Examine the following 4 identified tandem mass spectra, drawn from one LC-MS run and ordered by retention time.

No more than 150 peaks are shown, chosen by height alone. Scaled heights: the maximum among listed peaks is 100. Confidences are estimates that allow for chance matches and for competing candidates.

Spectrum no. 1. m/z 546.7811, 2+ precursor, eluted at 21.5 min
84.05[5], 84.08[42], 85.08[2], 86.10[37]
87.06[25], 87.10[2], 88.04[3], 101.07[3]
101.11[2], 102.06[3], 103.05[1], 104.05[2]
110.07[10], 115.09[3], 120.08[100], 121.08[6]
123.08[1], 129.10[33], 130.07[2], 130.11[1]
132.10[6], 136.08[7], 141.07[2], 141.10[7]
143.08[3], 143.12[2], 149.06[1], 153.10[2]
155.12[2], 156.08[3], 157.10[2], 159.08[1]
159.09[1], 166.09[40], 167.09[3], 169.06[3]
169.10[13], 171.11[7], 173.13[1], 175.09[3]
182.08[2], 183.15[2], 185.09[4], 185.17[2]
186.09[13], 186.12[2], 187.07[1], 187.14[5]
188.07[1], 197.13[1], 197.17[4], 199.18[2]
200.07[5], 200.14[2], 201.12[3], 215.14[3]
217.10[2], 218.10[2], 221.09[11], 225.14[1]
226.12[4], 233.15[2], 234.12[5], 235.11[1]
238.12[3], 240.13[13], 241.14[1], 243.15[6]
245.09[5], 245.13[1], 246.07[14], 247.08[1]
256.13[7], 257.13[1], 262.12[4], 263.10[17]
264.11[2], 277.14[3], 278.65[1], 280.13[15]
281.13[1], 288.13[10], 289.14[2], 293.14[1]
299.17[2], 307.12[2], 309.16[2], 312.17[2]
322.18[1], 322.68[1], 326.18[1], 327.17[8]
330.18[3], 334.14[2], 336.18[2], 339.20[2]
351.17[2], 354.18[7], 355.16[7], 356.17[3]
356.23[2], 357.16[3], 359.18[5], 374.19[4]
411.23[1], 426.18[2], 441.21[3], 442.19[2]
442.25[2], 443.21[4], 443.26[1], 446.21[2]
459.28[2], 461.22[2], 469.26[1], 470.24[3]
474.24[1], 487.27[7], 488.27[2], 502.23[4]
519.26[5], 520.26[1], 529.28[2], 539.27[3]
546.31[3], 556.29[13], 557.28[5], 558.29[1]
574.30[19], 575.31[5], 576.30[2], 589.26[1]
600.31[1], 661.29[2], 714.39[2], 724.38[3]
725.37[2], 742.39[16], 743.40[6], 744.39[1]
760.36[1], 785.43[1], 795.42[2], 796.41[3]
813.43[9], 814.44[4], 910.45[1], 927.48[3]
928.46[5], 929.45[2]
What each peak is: 166.09 = y1 +F; 280.13 = y2 +N; 351.17 = y3 +A; 519.26 = y5 +PA; 243.15 = b2 +KN; 374.19 = b3 +M; 487.27 = b4 +L; 574.30 = b5 +S; 336.18 = b6²⁺ +P; 742.39 = b7 +A; 813.43 = b8 +A; 927.48 = b9 +N; 262.12 = y2-H2O; 263.10 = y2-NH3; 334.14 = y3-NH3; 502.23 = y5-NH3; 589.26 = y6-NH3; 225.14 = b2-H2O; 226.12 = b2-NH3; 356.17 = b3-H2O; 357.16 = b3-NH3; 469.26 = b4-H2O; 470.24 = b4-NH3; 556.29 = b5-H2O; 278.65 = b5-H2O²⁺; 724.38 = b7-H2O; 725.37 = b7-NH3; 795.42 = b8-H2O; 796.41 = b8-NH3; 910.45 = b9-NH3; 101.11 = a1; 459.28 = a4; 115.09 = int AA-CO; 141.10 = int PA-CO; 143.08 = int AA; 157.10 = int SP-CO; 169.10 = int PA; 173.13 = int LS-CO; 185.09 = int SP; 186.09 = int AN; 201.12 = int LS; 238.12 = int SPA-H2O; 240.13 = int PAA; 245.13 = int ML; 256.13 = int SPA; 354.18 = int PAAN; 359.18 = int NML; 446.21 = int NMLS; 84.08 = imm(K-NH3); 86.10 = imm(L/I); 87.06 = imm(N); 104.05 = imm(M); 120.08 = imm(F); 85.08 = imm(K-NH3) isotope; 87.10 = imm(L/I) isotope; 121.08 = imm(F) isotope; 241.14 = int PAA isotope; 264.11 = y2-NH3 isotope; 281.13 = y2 isotope; 488.27 = b4 isotope; 520.26 = y5 isotope; 575.31 = b5 isotope; 743.40 = b7 isotope; 744.39 = b7 2nd isotope; 814.44 = b8 isotope
Peptide matches:
* KNMLSPAANF - 0.99

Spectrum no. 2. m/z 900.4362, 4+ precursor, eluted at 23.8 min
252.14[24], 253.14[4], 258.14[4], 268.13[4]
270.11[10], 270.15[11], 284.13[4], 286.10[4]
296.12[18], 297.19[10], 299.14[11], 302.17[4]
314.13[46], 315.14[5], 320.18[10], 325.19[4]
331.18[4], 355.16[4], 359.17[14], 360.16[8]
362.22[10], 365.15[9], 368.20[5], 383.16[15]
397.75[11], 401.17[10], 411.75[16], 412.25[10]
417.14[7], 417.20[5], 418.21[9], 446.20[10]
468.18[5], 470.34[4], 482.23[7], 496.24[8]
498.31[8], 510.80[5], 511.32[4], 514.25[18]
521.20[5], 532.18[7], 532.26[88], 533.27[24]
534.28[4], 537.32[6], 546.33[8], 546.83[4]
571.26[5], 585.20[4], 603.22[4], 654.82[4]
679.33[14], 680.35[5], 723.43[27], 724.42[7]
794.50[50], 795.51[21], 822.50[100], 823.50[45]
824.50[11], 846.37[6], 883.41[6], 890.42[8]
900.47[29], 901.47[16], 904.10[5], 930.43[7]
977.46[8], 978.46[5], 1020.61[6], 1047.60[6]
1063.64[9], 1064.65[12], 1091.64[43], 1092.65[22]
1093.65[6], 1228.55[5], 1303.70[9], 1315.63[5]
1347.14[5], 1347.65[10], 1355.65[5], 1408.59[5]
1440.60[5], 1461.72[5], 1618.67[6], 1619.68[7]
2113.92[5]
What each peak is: 320.18 = y3 +TSL; 532.26 = y5 +PD; 679.33 = y6 +F; 890.42 = y8 +PN; 977.46 = y9 +S; 498.31 = b5; 723.43 = b8 +PGA; 362.22 = b8²⁺; 822.50 = b9 +V; 411.75 = b9²⁺; 1020.61 = b11 +PT; 510.80 = b11²⁺; 1091.64 = b12 +A; 546.33 = b12²⁺; 1303.70 = b14 +PD; 302.17 = y3-H2O; 417.20 = y4-H2O; 514.25 = y5-H2O; 1315.63 = y13-H2O; 537.32 = b12-H2O²⁺; 794.50 = a9; 1063.64 = a12; 252.14 = int PTA-H2O; 270.11 = int PDG; 270.15 = int PTA; 284.13 = int APD; 296.12 = int PDT-H2O; 299.14 = int SPN; 314.13 = int PDT; 325.19 = int PGAV; 359.17 = int PNF; 360.16 = int FPD; 401.17 = int PDTS; 417.14 = int PDGM[Oxidation]; 446.20 = int SPNF; 482.23 = int PTAPD; 253.14 = int PTA-H2O isotope; 315.14 = int PDT isotope; 412.25 = b9²⁺ isotope; 533.27 = y5 isotope; 546.83 = b12²⁺ isotope; 795.51 = a9 isotope; 823.50 = b9 isotope; 824.50 = b9 2nd isotope; 978.46 = y9 isotope; 1092.65 = b12 isotope; 1093.65 = b12 2nd isotope
Peptide matches:
* AKRAAPGAVPTAPDGM[Oxidation]NASGSEGREAGVSPNFPDTSL - 0.90

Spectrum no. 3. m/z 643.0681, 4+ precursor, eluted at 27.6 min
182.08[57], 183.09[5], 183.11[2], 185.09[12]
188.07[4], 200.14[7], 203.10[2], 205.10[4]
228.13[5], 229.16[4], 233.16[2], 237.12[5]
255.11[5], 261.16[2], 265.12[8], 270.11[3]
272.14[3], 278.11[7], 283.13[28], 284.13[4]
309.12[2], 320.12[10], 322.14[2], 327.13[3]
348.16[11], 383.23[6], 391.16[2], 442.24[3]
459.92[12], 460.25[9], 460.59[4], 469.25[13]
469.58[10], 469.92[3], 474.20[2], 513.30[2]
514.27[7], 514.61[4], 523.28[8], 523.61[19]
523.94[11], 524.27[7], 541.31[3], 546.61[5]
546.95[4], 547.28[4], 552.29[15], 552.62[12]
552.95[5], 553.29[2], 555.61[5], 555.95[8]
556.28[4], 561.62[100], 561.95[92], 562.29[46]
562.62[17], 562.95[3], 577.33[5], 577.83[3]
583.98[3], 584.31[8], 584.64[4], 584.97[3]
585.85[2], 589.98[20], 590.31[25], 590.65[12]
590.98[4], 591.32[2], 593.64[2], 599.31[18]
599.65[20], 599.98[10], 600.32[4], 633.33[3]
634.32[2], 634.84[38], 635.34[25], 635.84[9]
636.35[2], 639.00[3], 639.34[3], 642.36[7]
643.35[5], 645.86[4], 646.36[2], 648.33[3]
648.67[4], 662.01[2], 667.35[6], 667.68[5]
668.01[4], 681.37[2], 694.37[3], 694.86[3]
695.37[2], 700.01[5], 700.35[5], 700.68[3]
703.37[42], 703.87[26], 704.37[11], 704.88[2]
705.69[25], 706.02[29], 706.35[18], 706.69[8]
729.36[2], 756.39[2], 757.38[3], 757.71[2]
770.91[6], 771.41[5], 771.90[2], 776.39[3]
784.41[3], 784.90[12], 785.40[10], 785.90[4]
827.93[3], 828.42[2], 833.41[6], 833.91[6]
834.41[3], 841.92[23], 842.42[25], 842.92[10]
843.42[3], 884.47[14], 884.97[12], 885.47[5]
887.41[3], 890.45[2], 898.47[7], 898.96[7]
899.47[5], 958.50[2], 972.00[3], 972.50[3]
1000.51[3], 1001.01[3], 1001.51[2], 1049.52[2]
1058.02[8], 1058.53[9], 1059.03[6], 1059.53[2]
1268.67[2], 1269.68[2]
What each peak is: 182.08 = y1 +Y; 283.13 = y2 +T; 272.14 = b2 +DR; 442.24 = b4 +VA; 541.31 = b5 +V; 513.30 = b10²⁺; 577.33 = b11²⁺ +Q; 1268.67 = b12 +D; 634.84 = b12²⁺; 703.37 = b13²⁺ +H; 469.25 = b13³⁺; 784.90 = b14²⁺ +Y; 523.61 = b14³⁺; 841.92 = b15²⁺ +N; 561.62 = b15³⁺; 898.47 = b16²⁺ +I; 599.31 = b16³⁺; 972.00 = b17²⁺ +F; 648.33 = b17³⁺; 1000.51 = b18²⁺ +G; 667.35 = b18³⁺; 1058.02 = b19²⁺ +D; 705.69 = b19³⁺; 729.36 = b20³⁺ +A; 265.12 = y2-H2O; 255.11 = b2-NH3; 681.37 = b7-H2O; 694.37 = b13-H2O²⁺; 694.86 = b13-NH3²⁺; 776.39 = b14-NH3²⁺; 833.41 = b15-NH3²⁺; 1049.52 = b19-NH3²⁺; 185.09 = int TT-H2O; 200.14 = int NI-CO; 203.10 = int TT; 205.10 = int FG; 228.13 = int NI; 233.16 = int IF-CO; 261.16 = int IF; 278.11 = int YN; 320.12 = int FGD; 183.09 = y1 isotope; 284.13 = y2 isotope; 469.58 = b13³⁺ isotope; 469.92 = b13³⁺ 2nd isotope; 523.94 = b14³⁺ isotope; 524.27 = b14³⁺ 2nd isotope; 561.95 = b15³⁺ isotope; 562.29 = b15³⁺ 2nd isotope; 562.62 = b15³⁺ 3rd isotope; 577.83 = b11²⁺ isotope; 599.65 = b16³⁺ isotope; 599.98 = b16³⁺ 2nd isotope; 600.32 = b16³⁺ 3rd isotope; 635.34 = b12²⁺ isotope; 635.84 = b12²⁺ 2nd isotope; 636.35 = b12²⁺ 3rd isotope; 648.67 = b17³⁺ isotope; 667.68 = b18³⁺ isotope; 668.01 = b18³⁺ 2nd isotope; 695.37 = b13-NH3²⁺ isotope; 703.87 = b13²⁺ isotope; 704.37 = b13²⁺ 2nd isotope; 704.88 = b13²⁺ 3rd isotope; 706.02 = b19³⁺ isotope; 706.35 = b19³⁺ 2nd isotope; 706.69 = b19³⁺ 3rd isotope; 785.40 = b14²⁺ isotope; 785.90 = b14²⁺ 2nd isotope; 833.91 = b15-NH3²⁺ isotope; 834.41 = b15-NH3²⁺ 2nd isotope; 842.42 = b15²⁺ isotope; 842.92 = b15²⁺ 2nd isotope; 843.42 = b15²⁺ 3rd isotope; 898.96 = b16²⁺ isotope; 899.47 = b16²⁺ 2nd isotope; 972.50 = b17²⁺ isotope; 1001.01 = b18²⁺ isotope; 1001.51 = b18²⁺ 2nd isotope; 1058.53 = b19²⁺ isotope; 1059.03 = b19²⁺ 2nd isotope; 1059.53 = b19²⁺ 3rd isotope; 1269.68 = b12 isotope
Peptide matches:
* DRVAVTGGIRQDHYNIFGDATTY - 0.99

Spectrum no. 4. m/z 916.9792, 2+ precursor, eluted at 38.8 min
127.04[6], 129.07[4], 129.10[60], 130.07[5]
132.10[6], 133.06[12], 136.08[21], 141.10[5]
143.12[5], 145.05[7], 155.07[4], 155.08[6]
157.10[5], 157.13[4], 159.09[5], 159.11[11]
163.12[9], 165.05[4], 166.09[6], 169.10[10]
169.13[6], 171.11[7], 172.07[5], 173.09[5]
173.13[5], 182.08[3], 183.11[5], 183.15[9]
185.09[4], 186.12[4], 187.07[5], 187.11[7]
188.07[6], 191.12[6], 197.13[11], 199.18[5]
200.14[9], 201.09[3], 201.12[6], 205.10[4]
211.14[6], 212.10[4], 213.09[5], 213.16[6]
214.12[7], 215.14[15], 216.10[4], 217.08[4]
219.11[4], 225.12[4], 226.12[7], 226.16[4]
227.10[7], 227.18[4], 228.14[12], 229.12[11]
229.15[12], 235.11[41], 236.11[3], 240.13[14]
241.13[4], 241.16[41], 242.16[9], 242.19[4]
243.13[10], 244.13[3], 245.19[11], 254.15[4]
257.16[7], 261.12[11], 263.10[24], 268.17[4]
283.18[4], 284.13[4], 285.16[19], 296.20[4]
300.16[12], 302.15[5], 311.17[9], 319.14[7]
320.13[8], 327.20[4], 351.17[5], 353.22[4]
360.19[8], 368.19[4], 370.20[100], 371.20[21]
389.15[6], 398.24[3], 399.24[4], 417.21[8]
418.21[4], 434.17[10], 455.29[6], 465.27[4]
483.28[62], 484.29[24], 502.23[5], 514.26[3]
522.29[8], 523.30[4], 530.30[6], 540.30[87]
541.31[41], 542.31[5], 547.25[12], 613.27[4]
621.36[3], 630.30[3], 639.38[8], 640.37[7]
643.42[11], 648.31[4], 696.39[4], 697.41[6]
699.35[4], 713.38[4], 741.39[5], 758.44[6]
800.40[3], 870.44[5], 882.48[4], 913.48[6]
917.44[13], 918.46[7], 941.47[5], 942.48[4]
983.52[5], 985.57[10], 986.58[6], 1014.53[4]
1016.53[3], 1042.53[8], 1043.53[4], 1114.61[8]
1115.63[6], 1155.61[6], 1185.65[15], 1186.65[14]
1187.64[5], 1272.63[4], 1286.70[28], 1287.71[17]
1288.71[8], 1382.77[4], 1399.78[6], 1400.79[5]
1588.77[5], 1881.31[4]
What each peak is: 132.10 = y1 +L; 245.19 = y2 +I; 643.42 = y5 +RIE; 758.44 = y6 +D; 985.57 = y8 +NI; 1114.61 = y9 +E; 1185.65 = y10 +A; 1286.70 = y11 +T; 1399.78 = y12 +L; 263.10 = b2 +DF; 320.13 = b3 +G; 434.17 = b4 +N; 547.25 = b5 +L; 648.31 = b6 +T; 1588.77 = b14; 227.18 = y2-H2O; 1382.77 = y12-NH3; 235.11 = a2; 236.11 = a2 isotope; 986.58 = y8 isotope; 1115.63 = y9 isotope; 1186.65 = y10 isotope; 1287.71 = y11 isotope; 1288.71 = y11 2nd isotope; 1400.79 = y12 isotope
Peptide matches:
* DFGNLTAENIDRIEIL - 0.99

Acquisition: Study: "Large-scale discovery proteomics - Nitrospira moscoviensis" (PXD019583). Sample organism: Nitrospira moscoviensis. The sample: strain: M-1; genome: NZ_CP011801.1; material: cells; medium: NOB mineral salts medium with nitrite; setting: membrane bioreactor, steady state; extract: membrane protein fraction (DDM solubilised). Peptides were generated by digestion with chymotrypsin. MS used: Q Exactive.